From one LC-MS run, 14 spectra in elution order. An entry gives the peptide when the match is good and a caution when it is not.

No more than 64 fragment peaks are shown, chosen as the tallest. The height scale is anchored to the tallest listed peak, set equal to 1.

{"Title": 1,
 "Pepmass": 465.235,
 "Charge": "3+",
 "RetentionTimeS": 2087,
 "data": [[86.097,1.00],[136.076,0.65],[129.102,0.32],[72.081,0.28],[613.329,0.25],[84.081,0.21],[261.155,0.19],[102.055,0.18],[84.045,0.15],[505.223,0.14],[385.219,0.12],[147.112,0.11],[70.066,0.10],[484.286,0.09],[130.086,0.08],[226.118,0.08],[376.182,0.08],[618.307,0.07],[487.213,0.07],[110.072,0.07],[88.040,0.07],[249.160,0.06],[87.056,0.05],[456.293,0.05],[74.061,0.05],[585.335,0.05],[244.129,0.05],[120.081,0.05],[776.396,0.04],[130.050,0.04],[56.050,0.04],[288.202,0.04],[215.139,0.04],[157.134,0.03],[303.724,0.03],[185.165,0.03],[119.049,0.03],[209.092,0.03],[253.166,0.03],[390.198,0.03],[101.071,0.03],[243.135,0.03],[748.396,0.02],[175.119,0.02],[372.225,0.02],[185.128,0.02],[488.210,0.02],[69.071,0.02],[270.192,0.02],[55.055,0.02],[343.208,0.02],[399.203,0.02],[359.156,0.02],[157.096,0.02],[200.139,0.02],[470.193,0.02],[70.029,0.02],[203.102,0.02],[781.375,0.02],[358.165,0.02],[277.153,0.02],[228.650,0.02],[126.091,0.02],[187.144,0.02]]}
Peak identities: immonium V 72.081, y1²⁺ 74.061, immonium E-H2O 84.045, immonium K-NH3 84.081, immonium L/I 86.097, immonium N 87.056, immonium D 88.040, immonium E 102.055, y1-H2O 129.102, y1-NH3 130.086, immonium Y 136.076, y1 147.112, internal LE-CO 215.139, internal LE 243.135, y2-NH3 244.129, internal YL-CO 249.160, b2-NH3 253.166, y2 261.155, b2 270.192, internal YL 277.153, y3-NH3 359.156, y3 376.182, b3 385.219, a4 456.293, b4 484.286, y4-H2O 487.213, y4 505.223, a5 585.335, b5 613.329, y5 618.307, a6 748.396, b6 776.396, y6 781.375
What it could be: {"IRDVEYLEDNK": 0.99}
PTMs: none | Bond coverage: 9 of 10 | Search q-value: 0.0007 | Organism: Fructobacillus tropaeoli | Precursor neutral mass: 1392.683 Da | Specificity: one end was not made by the enzyme

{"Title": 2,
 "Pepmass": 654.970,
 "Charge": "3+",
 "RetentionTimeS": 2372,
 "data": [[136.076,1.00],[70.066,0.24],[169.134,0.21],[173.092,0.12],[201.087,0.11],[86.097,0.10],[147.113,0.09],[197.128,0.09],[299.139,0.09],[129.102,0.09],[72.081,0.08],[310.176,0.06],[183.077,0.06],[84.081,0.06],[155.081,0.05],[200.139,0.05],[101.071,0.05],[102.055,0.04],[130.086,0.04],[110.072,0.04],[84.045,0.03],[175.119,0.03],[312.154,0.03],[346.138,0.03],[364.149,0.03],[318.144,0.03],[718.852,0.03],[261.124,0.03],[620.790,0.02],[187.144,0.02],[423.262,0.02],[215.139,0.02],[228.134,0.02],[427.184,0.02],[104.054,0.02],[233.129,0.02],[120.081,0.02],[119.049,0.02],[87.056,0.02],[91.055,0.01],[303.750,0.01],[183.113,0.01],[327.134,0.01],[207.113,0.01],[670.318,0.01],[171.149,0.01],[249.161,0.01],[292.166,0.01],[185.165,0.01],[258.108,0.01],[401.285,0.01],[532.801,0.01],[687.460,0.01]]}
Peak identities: immonium P 70.066, immonium V 72.081, immonium E-H2O 84.045, immonium K-NH3 84.081, immonium L/I 86.097, immonium N 87.056, a1 102.055, y1-H2O 129.102, y1-NH3 130.086, immonium Y 136.076, y1 147.113, internal PV-CO 169.134, a2 173.092, b2-H2O 183.077, internal PV 197.128, b2 201.087, internal YP-CO 233.129, internal YP 261.124, y2-H2O 292.166, internal YY-CO 299.139, y2 310.176, internal YY 327.134, b3-H2O 346.138, b3 364.149, y3 423.262, y10²⁺ 620.790, y11²⁺ 670.318, y12²⁺ 718.852
What it could be: {"EAYYPVNDDKN[+0.9840]TELYK": 0.45, "EAYYPVN[+0.9840]DDKNTELYK": 0.45}
The site of the modification is ambiguous.
Precursor neutral mass: 1961.888 Da

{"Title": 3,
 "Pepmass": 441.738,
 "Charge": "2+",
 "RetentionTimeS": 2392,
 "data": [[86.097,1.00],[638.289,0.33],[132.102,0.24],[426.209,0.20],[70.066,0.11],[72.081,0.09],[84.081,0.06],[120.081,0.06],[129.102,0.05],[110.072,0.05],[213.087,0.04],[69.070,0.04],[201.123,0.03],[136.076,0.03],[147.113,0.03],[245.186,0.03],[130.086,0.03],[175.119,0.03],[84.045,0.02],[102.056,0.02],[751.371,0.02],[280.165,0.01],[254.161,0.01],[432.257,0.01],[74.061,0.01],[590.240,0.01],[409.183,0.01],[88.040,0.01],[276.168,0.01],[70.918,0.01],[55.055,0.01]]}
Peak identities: immonium P 70.066, immonium L/I 86.097, immonium D 88.040, y1 132.102, internal DP 213.087, y2 245.186, b2 254.161, b4-NH3 409.183, b4 426.209, b6 638.289, b7 751.371
What it could be: {"RPGDPDIL": 0.95}
PTMs: none | Bond coverage: 4 of 7 | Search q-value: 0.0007 | Organism: Fructobacillus tropaeoli | Precursor neutral mass: 881.461 Da | Specificity: one end was not made by the enzyme

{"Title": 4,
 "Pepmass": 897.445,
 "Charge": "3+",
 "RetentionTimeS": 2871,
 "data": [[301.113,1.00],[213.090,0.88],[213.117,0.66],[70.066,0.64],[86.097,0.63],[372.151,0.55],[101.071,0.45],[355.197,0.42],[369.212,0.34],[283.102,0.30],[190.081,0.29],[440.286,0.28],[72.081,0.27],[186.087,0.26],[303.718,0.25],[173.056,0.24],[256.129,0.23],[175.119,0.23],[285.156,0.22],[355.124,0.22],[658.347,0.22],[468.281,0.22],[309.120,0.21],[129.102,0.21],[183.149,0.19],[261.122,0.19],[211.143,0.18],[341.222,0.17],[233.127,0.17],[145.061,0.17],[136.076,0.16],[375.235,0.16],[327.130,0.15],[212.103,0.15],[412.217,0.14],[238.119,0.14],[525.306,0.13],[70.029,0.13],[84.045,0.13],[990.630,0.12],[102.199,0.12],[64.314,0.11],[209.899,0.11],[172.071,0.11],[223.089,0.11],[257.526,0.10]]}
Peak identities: none made
What it could be: unidentified
Precursor neutral mass: 2689.313 Da

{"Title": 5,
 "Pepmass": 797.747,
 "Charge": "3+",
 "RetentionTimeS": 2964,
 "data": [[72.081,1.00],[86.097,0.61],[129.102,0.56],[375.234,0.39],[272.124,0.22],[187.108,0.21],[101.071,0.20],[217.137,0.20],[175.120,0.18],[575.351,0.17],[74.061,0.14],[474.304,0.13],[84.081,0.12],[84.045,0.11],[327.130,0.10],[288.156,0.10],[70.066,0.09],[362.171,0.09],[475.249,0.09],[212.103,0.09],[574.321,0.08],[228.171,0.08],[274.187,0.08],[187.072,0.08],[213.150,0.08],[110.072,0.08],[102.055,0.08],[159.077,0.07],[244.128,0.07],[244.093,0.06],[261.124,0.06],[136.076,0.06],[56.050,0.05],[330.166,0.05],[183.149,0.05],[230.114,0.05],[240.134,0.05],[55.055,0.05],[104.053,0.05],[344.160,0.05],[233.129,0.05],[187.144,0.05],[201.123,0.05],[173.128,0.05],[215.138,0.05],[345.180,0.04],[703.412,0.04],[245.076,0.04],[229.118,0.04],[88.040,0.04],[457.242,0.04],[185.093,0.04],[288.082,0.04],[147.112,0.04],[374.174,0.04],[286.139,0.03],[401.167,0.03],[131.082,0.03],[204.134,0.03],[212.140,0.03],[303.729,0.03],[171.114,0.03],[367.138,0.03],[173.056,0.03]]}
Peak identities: immonium P 70.066, immonium V 72.081, immonium T 74.061, immonium E-H2O 84.045, immonium K-NH3 84.081, immonium L/I 86.097, immonium D 88.040, immonium Q 101.071, immonium E 102.055, immonium Y 136.076, internal LG 171.114, internal GD 173.056, internal TV-CO 173.128, y1 175.120, internal TL-CO 187.144, internal TV 201.123, internal QT-H2O 212.103, internal TL 215.138, b2 228.171, internal QT 230.114, internal PY-CO 233.129, internal QD 244.093, internal DE 245.076, internal PY 261.124, y2 274.187, internal LGD 286.139, internal GDD 288.082, internal NQT 344.160, internal PYT 362.171, y3 375.234, internal LGDD 401.167, y4 474.304, internal PYTLV 574.321, y5 575.351, y6 703.412
What it could be: {"KVPYTLVLGDDEQDNQTVTVR selected as M+1": 0.90}
PTMs: none | Bond coverage: 7 of 20 | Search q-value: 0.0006 | Organism: Fructobacillus tropaeoli | Precursor neutral mass: 2390.219 Da (M+1 peak)

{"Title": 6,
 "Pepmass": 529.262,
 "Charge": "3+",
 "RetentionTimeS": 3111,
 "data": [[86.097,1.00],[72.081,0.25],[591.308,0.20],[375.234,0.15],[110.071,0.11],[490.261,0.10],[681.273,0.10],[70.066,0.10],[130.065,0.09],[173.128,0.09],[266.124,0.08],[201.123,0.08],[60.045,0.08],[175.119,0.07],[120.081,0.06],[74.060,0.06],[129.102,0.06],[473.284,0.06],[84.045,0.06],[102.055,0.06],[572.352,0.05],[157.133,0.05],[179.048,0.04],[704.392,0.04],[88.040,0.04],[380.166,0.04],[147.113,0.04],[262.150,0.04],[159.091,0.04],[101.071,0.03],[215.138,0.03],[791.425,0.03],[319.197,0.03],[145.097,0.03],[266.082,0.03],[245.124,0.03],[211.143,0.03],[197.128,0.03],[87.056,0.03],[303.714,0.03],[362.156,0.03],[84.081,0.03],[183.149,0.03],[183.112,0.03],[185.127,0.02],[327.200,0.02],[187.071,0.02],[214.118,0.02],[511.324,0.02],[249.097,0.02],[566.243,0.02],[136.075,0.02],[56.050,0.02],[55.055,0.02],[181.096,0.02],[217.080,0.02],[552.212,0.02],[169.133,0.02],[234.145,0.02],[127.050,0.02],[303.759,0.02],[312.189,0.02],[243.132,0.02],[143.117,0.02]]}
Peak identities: immonium S 60.045, immonium T 74.060, immonium Q-NH3 84.045, immonium L/I 86.097, immonium N 87.056, immonium D 88.040, immonium Q 101.071, immonium H 110.071, immonium W 159.091, internal LS-CO 173.128, y1 175.119, internal LS-H2O 183.112, internal LT-H2O 197.128, internal LS 201.123, internal LT 215.138, internal TD 217.080, y2-NH3 245.124, b2-NH3 249.097, y2 262.150, b2 266.124, b3-H2O 362.156, y3 375.234, b3 380.166, y4 490.261, b4 566.243, y5 591.308, b5 681.273, y6 704.392, y7 791.425
What it could be: {"HQNWDLSLTDLSR selected as M+1": 0.99}
PTMs: none | Bond coverage: 11 of 12 | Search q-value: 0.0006 | Precursor neutral mass: 1584.764 Da (M+1 peak)

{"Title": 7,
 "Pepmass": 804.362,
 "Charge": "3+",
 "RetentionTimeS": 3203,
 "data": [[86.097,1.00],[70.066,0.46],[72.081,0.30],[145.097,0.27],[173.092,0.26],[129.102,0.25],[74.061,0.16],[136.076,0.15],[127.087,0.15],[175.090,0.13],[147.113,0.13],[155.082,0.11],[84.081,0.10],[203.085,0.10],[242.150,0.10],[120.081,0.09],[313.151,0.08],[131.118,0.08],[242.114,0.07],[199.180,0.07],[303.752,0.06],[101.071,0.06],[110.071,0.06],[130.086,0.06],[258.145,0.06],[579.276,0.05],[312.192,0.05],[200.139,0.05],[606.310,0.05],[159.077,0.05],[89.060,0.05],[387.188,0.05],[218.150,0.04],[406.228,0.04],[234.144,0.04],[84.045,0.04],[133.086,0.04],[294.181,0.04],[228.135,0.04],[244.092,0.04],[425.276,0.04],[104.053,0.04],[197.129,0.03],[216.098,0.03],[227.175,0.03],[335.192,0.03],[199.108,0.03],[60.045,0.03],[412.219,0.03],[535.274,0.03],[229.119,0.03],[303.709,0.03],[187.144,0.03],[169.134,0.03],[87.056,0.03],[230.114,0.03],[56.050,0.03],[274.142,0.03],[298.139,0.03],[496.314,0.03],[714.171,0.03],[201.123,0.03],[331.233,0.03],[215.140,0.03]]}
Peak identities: immonium S 60.045, immonium P 70.066, y1²⁺ 74.061, immonium E-H2O 84.045, immonium K-NH3 84.081, immonium L/I 86.097, immonium Q 101.071, immonium M 104.053, immonium F 120.081, internal PG-CO 127.087, y1-H2O 129.102, y1-NH3 130.086, immonium Y 136.076, internal TA-CO 145.097, y1 147.113, internal PG 155.082, internal AS 159.077, internal TA 173.092, a2 175.090, internal SL 201.123, b2 203.085, internal SQ 216.098, y2 234.144, internal PGS 242.114, internal QD 244.092, internal APGS 313.151, y3 335.192, internal DSLA 387.188, y4 406.228, y5 535.274, y11²⁺ 579.276, y6 606.310
What it could be: {"AMYDTASQDSLAPGSFYAEATSK": 0.80, "another sequence or form": 0.20}
Precursor neutral mass: 2410.064 Da

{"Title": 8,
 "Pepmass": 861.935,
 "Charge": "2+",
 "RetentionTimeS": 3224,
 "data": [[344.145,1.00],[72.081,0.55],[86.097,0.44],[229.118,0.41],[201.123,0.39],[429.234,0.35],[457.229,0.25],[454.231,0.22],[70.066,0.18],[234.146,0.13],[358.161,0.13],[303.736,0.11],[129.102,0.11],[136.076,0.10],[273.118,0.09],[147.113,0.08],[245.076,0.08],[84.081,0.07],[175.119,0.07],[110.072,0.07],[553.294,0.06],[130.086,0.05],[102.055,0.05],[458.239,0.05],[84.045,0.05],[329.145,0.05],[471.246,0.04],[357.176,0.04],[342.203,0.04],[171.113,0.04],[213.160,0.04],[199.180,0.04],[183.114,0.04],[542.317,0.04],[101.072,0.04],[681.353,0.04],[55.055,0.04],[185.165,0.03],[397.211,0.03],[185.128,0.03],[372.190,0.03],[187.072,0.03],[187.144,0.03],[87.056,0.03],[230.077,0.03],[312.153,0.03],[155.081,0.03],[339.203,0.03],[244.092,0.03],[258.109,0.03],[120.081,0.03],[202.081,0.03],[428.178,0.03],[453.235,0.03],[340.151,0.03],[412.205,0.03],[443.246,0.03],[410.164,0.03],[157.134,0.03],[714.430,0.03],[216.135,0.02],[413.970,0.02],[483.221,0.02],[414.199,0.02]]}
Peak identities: immonium V 72.081, immonium E-H2O 84.045, immonium K-NH3 84.081, immonium L/I 86.097, immonium Q 101.072, immonium E 102.055, y1-H2O 129.102, y1-NH3 130.086, immonium Y 136.076, y1 147.113, internal IG 171.113, internal GE 187.072, a2 201.123, y2-H2O 216.135, b2 229.118, y2 234.146, internal DQ 244.092, internal ED 245.076, internal EDI-H2O 340.151, internal DII 342.203, b3 344.145, internal LDQ 357.176, internal EDI 358.161, y3 397.211, internal GLDQ 414.199, a4 429.234, y4 454.231, b4 457.229, internal EDII 471.246, y5 553.294, y6 681.353
What it could be: {"VEDIIGEGLDQVGYSK selected as M+1": 0.99}
PTMs: none | Bond coverage: 9 of 15 | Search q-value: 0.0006 | Organism: Fructobacillus tropaeoli | Precursor neutral mass: 1721.855 Da (M+1 peak)

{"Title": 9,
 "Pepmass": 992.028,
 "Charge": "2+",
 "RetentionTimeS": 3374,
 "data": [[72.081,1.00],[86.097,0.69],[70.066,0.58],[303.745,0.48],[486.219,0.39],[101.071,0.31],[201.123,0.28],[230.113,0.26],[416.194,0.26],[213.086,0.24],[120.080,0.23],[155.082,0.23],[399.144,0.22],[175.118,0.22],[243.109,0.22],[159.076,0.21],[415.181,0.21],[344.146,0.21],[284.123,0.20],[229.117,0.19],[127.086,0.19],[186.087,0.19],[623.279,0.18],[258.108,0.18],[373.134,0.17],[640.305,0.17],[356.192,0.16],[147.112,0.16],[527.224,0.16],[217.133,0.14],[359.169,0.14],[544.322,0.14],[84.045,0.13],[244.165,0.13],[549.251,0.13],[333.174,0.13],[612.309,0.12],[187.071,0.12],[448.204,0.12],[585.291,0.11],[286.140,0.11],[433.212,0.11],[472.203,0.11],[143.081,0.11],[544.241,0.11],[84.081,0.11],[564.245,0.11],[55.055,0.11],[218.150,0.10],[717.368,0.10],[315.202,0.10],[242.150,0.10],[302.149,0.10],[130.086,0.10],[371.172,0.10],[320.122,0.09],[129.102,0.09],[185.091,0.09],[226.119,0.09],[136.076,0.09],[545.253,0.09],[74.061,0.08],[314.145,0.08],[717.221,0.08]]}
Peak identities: none made
What it could be: no peptide assigned
Precursor neutral mass: 1982.041 Da

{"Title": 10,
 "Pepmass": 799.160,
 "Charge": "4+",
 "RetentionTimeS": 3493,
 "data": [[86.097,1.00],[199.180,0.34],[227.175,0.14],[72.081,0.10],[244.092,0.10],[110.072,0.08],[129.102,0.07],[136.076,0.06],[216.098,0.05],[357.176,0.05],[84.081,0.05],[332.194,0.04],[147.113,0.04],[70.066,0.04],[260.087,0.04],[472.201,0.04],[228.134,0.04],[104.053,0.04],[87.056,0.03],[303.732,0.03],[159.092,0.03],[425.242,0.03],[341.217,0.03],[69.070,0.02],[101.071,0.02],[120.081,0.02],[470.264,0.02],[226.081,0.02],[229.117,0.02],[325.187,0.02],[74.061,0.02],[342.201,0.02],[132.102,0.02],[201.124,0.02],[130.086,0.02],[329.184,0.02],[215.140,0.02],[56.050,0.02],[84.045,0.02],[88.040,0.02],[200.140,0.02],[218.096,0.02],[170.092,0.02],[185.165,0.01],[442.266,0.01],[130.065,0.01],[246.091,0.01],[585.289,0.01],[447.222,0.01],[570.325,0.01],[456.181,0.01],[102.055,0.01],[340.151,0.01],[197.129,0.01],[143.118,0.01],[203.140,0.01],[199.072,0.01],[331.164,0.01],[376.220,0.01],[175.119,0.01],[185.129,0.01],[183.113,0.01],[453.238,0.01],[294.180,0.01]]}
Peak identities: immonium V 72.081, y1²⁺ 74.061, immonium E-H2O 84.045, immonium K-NH3 84.081, immonium L/I 86.097, immonium N 87.056, immonium D 88.040, immonium Q 101.071, immonium E 102.055, immonium H 110.072, y1-H2O 129.102, y1-NH3 130.086, immonium Y 136.076, y1 147.113, internal IT-H2O 197.129, a2 199.180, internal LN-CO 200.140, internal LD-CO 201.124, internal IT 215.140, internal NE-CO 216.098, internal NE-H2O 226.081, b2 227.175, internal LN 228.134, internal LD 229.117, internal NE 244.092, internal VQT 329.184, internal QTT 331.164, y3 332.194, b3 341.217, internal LDL 342.201, internal LNE 357.176, a4 442.266, y4 447.222, b4-NH3 453.238, b4 470.264
What it could be: {"ILNELDLLGENHYVITHN[+0.9840]GGLVQTTDGQK selected as M+1": 0.45, "ILNELDLLGEN[+0.9840]HYVITHNGGLVQTTDGQK selected as M+1": 0.10, "another sequence or form": 0.45}
Precursor neutral mass: 3192.611 Da (M+1 peak)

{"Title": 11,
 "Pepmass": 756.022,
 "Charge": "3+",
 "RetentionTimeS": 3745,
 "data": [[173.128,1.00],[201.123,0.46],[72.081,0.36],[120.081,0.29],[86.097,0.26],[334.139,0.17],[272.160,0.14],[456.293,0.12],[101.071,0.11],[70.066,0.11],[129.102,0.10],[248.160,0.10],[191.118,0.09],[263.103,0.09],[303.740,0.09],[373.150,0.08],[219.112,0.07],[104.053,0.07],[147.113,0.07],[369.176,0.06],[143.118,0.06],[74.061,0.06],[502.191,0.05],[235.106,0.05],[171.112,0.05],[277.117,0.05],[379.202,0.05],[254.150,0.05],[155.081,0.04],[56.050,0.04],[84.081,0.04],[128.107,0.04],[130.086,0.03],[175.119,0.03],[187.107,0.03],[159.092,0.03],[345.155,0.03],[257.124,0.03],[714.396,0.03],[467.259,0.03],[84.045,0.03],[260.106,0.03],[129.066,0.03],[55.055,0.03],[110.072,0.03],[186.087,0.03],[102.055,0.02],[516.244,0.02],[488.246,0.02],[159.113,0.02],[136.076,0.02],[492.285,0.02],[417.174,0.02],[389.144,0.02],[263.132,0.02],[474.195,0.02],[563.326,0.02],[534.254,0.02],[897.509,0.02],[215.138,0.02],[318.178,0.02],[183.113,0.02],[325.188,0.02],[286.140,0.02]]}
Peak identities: immonium P 70.066, immonium V 72.081, y1²⁺ 74.061, immonium E-H2O 84.045, immonium K-NH3 84.081, immonium L/I 86.097, immonium E 102.055, immonium M 104.053, immonium H 110.072, immonium F 120.081, y1-H2O 129.102, y1-NH3 130.086, internal VA-CO 143.118, y1 147.113, internal PG 155.081, internal VA 171.112, a2 173.128, b2-H2O 183.113, internal AF-CO 191.118, b2 201.123, internal AF 219.112, internal FD-CO 235.106, y2 248.160, b3-H2O 254.150, internal FD 263.103, b3 272.160, internal AFD 334.139, internal PGVN[+0.9840] 369.176, y3 379.202, internal DFPG 417.174, y4 492.285, b5-H2O 516.244, b5 534.254, y5 563.326
What it could be: {"TVAFDFPGVN[+0.9840]GHEEMAALMTK": 0.80, "another sequence or form": 0.20}
Precursor neutral mass: 2265.044 Da

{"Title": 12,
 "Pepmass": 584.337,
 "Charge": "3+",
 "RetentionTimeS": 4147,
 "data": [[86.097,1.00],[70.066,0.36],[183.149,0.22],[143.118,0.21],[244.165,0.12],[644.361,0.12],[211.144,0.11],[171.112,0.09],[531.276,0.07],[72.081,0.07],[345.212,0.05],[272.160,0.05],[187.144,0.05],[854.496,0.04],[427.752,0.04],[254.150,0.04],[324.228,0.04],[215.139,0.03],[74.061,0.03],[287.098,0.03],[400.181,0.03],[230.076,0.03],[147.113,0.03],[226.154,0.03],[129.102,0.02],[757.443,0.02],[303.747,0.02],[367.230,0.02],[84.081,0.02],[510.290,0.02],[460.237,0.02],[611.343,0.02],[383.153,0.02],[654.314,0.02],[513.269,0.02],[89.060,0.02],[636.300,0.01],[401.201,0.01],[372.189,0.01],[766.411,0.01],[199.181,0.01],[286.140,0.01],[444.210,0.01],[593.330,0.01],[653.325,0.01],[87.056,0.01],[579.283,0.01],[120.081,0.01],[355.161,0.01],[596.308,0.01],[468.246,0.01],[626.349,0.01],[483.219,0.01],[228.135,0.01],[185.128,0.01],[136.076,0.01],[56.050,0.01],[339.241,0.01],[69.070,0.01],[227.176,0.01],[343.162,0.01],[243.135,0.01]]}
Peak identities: immonium P 70.066, y1²⁺ 74.061, immonium K-NH3 84.081, immonium L/I 86.097, immonium N 87.056, y1-H2O 129.102, a2 143.118, y1 147.113, b2 171.112, internal LP-CO 183.149, internal LA 185.128, internal LT-CO 187.144, internal IL-CO 199.181, internal LP 211.144, internal LT 215.139, y2-H2O 226.154, internal IL 227.176, internal LN 228.135, internal NN[+0.9840] 230.076, y2 244.165, b3-H2O 254.150, b3 272.160, internal N[+0.9840]GI 286.140, internal NN[+0.9840]G 287.098, internal ILP 324.228, internal LNN[+0.9840] 343.162, y3 345.212, b4-H2O 367.230, internal LNN[+0.9840]G 400.181, internal LADT 401.201, y8²⁺ 427.752, internal TLNN[+0.9840] 444.210, y4 460.237, internal PILAD 510.290, y5-H2O 513.269, y5 531.276, b6-H2O 596.308, y6-H2O 626.349, y6 644.361, b7-H2O 653.325, b7-NH3 654.314, y7 757.443, b8-H2O 766.411, y8 854.496
What it could be: {"GLTLNN[+0.9840]GILPILADTPK": 0.75, "GLTLN[+0.9840]NGILPILADTPK": 0.20}
The site of the modification is ambiguous.
Organism: Fructobacillus tropaeoli | Precursor neutral mass: 1749.989 Da

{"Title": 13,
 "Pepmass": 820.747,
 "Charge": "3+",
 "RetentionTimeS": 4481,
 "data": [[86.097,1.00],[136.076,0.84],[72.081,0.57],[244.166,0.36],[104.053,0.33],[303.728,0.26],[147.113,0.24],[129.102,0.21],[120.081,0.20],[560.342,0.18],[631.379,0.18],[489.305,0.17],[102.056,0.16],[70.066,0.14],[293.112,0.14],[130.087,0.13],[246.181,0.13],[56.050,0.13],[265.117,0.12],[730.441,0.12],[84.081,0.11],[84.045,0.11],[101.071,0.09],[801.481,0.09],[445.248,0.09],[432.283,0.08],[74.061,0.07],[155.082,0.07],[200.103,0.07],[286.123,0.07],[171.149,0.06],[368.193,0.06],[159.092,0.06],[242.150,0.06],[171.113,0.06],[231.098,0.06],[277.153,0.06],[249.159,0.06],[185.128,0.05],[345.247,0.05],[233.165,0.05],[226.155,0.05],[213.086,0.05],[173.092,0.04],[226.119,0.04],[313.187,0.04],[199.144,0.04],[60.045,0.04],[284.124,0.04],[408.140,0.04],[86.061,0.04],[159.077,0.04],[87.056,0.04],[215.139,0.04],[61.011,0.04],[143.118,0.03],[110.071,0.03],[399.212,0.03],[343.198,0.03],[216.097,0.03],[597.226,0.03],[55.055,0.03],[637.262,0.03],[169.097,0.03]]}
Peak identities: immonium S 60.045, immonium V 72.081, y1²⁺ 74.061, immonium E-H2O 84.045, immonium K-NH3 84.081, immonium L/I 86.097, immonium Q 101.071, immonium E 102.056, immonium M 104.053, y1-H2O 129.102, y1-NH3 130.087, immonium Y 136.076, internal AV-CO 143.118, y1 147.113, internal TA-H2O 155.082, internal AV 171.113, internal VV-CO 171.149, internal TA 173.092, internal AL 185.128, internal VV 199.144, internal AGA 200.103, internal TE-H2O 213.086, internal AGS 216.097, internal TE 231.098, internal GAL 242.150, y2 246.181, internal YL-CO 249.159, a2 265.117, internal YL 277.153, b2 293.112, internal AGAL 313.187, internal GSVV 343.198, y3 345.247, b3 408.140, y4 432.283, y5 489.305, y6 560.342, y7 631.379, y8 730.441, y9 801.481
What it could be: {"YEDQTAGALMATEYLAVAAGSVVK selected as M+2": 0.90}
PTMs: none | Bond coverage: 11 of 23 | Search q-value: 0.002 | Precursor neutral mass: 2459.219 Da (M+2 peak)

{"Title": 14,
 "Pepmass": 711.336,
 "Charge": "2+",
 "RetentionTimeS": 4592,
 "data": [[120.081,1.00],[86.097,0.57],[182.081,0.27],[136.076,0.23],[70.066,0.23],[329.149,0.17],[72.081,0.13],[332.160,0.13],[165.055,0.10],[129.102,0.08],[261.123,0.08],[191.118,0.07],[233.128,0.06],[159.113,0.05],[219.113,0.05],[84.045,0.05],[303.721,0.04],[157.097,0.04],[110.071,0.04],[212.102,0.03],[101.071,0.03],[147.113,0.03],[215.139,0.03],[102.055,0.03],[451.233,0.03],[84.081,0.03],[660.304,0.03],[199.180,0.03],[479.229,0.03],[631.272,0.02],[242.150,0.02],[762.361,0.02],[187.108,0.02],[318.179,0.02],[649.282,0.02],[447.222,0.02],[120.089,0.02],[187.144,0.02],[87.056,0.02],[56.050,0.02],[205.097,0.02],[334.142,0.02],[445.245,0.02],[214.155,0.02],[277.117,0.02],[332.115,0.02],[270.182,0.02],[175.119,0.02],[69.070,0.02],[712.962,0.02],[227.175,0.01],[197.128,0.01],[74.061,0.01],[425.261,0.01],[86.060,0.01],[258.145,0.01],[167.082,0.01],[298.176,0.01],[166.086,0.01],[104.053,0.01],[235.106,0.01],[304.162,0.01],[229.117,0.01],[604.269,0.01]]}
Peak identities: immonium P 70.066, immonium E-H2O 84.045, immonium L/I 86.097, immonium E 102.055, immonium F 120.081, immonium Y 136.076, y1 182.081, internal AF-CO 191.118, internal GF 205.097, internal AF 219.113, internal DL 229.117, internal PY-CO 233.128, internal YA 235.106, internal PY 261.123, internal FE 277.117, b3 318.179, y2 329.149, internal PYA 332.160, internal GFE 334.142, internal LPYA 445.245, b4 447.222, internal PYAF 479.229, b6-H2O 631.272, b6 649.282, y5 660.304, b7 762.361
What it could be: {"LGFESDLPYAFY": 0.99}
PTMs: none | Bond coverage: 6 of 11 | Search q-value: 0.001 | Precursor neutral mass: 1420.657 Da | Specificity: one end was not made by the enzyme

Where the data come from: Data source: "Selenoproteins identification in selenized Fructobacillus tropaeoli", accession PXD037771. organism=Fructobacillus tropaeoli. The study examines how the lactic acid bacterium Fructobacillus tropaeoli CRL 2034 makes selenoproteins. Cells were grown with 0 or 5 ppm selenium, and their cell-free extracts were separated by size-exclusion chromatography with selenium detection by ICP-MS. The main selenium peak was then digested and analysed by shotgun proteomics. The protein sample was treated with trypsin for digestion. Tandem mass spectra were obtained on Q Exactive HF by means of HCD fragmentation.